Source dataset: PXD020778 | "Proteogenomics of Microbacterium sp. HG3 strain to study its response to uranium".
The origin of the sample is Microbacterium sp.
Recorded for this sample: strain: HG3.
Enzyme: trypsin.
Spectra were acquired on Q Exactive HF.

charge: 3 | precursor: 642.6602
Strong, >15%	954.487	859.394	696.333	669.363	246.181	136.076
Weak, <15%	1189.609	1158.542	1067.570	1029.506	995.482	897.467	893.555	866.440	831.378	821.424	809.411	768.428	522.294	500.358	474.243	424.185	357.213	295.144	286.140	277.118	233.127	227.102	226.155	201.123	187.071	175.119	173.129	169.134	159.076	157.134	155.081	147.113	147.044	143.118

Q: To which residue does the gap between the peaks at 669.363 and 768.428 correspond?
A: The two peaks differ by 99.065; this matches valine (V), residue mass 99.068.

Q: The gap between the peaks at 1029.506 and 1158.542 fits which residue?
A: The step is 129.036; glutamate (E) has residue mass 129.043 and matches it.

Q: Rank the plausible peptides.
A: YPDRTPEIGEVFFEVK
Confidence in the match: secure, 99%

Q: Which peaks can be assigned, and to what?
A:
| m/z | ion |
|---|---|
| 147.113 | y1 |
| 246.181 | y2 |
| 522.294 | y4 |
| 669.363 | y5 |
| 768.428 | y6 |
| 897.467 | y7 |
| 954.487 | y8 |
| 1067.570 | y9 |
| 859.394 | b7 |
| 1029.506 | b9 |
| 1158.542 | b10 |
| 357.213 | y3-H2O |
| 233.127 | a2 |
| 159.076 | internal-GE-CO |
| 187.071 | internal-GE |
| 227.102 | internal-PE |
| 277.118 | internal-FE |
| 286.140 | internal-GEV |
| 295.144 | internal-FF |
| 424.185 | internal-FFE |
| 696.333 | internal-PDRTPE |
| 136.076 | imm Y |

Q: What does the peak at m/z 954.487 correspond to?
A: At m/z 954.487: y8, corresponding to the last 8 residues (GEVFFEVK), charge 1+.

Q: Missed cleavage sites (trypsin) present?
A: Missed after R4; count 1.

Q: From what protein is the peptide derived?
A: Xylose ABC transporter ATP-binding protein (MLI01_25320, A0A4Y4BC41, Microbacterium maritypicum), residues 259 to 274 (other genes whose proteins hold it: 2).

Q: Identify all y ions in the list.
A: y1, y2, y4, y5, y6, y7, y8 and y9.